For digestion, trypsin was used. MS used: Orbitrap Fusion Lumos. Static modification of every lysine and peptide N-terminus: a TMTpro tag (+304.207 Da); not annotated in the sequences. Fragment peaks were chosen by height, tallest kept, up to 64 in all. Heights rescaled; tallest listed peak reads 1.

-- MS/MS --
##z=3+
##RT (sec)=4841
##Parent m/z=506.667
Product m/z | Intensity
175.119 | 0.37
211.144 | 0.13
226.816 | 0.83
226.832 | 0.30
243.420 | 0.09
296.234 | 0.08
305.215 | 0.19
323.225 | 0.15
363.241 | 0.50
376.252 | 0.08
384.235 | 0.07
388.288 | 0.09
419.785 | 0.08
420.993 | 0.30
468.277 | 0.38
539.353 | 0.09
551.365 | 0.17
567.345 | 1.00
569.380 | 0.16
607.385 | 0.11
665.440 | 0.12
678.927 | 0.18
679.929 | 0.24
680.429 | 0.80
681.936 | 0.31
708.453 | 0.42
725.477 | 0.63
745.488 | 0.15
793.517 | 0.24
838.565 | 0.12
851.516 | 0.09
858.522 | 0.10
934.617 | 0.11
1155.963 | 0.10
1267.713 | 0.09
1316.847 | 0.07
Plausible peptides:
  YVILPLALRR	98%
Mods: only the fixed ones
Chemical formula: C66[13C]7H125N17[15N]2O15
Share of listed intensity explained: 58%
Bond coverage: 5 of 9
Residues the ladder does not order: P5-R9
Peak annotations: 175.119: y1+, 725.477: y6+, 363.241: y6++, 838.565: y7+, 419.785: y7++, 468.277: b1+, 567.345: b2+, 680.429: b3+, 793.517: b4+, 708.453: y6-NH3+, 934.617: y8-NH3+, 539.353: a2+, 211.144: int. LP, 551.365: int. PLALR, 305.215: whole tag